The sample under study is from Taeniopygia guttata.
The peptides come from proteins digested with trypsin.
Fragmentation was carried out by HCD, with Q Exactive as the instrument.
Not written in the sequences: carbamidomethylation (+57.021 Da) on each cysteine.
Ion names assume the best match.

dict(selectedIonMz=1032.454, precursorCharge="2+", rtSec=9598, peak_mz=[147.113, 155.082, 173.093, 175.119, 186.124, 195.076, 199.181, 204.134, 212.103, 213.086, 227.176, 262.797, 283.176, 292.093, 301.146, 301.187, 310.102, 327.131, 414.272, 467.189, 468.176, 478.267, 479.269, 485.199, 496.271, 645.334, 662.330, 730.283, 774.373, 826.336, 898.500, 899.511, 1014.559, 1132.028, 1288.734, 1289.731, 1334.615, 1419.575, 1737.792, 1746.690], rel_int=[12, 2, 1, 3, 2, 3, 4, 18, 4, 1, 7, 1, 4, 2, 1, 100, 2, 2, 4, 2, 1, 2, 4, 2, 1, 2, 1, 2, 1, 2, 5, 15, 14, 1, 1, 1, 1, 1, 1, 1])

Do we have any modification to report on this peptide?
Yes, record oxidation on M9.

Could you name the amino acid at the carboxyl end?
The residue is lysine (K).

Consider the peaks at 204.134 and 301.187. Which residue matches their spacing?
The residue mass of proline (P) is 97.053, which matches the gap of 97.053.

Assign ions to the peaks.
147.113: y1 +K | 204.134: y2 +G | 301.187: y3 +P | 414.272: y4 +I | 645.334: y6 +CA | 774.373: y7 +E | 1334.615: y11 | 1737.792: y15 | 212.103: b2 +NP | 327.131: b3 +D | 485.199: b5 +GT | 730.283: b7 +MN | 1419.575: b12 | 186.124: y2-H2O | 283.176: y3-H2O | 195.076: b2-NH3 | 310.102: b3-NH3 | 467.189: b5-H2O | 468.176: b5-NH3 | 826.336: b8-NH3 | 1746.690: b15-NH3 | 155.082: PG internal | 213.086: PD internal

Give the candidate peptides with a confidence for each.
NPDGTMNLM(ox)NWECAIPGK [near certain]